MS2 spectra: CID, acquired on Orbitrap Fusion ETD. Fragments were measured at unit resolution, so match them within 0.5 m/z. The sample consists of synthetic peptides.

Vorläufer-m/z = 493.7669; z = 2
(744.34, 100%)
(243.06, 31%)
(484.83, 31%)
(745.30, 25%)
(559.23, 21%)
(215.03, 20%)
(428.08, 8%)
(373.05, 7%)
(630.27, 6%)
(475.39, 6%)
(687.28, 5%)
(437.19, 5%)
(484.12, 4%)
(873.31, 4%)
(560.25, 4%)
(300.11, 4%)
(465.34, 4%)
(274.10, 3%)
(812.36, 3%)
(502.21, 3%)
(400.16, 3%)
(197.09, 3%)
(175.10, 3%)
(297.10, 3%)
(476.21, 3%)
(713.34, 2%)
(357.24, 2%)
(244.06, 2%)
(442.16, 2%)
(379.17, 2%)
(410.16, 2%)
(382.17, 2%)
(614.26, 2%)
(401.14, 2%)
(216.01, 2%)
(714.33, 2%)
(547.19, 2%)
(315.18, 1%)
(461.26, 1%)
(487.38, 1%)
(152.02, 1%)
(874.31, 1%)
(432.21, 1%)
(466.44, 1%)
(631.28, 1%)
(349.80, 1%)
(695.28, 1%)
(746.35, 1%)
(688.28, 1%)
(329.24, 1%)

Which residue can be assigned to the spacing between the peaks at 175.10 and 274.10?
A residue mass of 99.07, that of valine (V), matches the observed gap of 99.00.

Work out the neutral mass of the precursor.
The value is 985.519 Da, the product of (m/z − 1.00728) and 2.

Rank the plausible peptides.
LEGGAGEVVR (near certain)

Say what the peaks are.
y(1)	175.10
a(2)	215.03
b(2)	243.06
y(2)	274.10
b(3)	300.11
b(4)	357.24
a(5)	400.16
b(5)	428.08
y(9)++	437.19
y(4)-H2O	484.12
prec-H2O++	484.83
y(4)	502.21
y(5)	559.23
y(5) isotope	560.25
y(6)	630.27
y(6) isotope	631.28
y(7)	687.28
y(7) isotope	688.28
b(8)	713.34
y(8)	744.34
y(8) isotope	745.30
b(9)	812.36
y(9)	873.31
y(9) isotope	874.31

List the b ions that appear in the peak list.
b2, b3, b4, b5, b8 and b9.

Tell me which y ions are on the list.
y1, y2, y4, y5, y6, y7, y8 and y9.

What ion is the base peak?
mz=744.34; ion=y(8); description=the last 8 residues (GGAGEVVR), charge 1+

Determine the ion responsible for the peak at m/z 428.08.
The peak at m/z 428.08 comes from b(5), that is, the first 5 residues (LEGGA), charge 1+.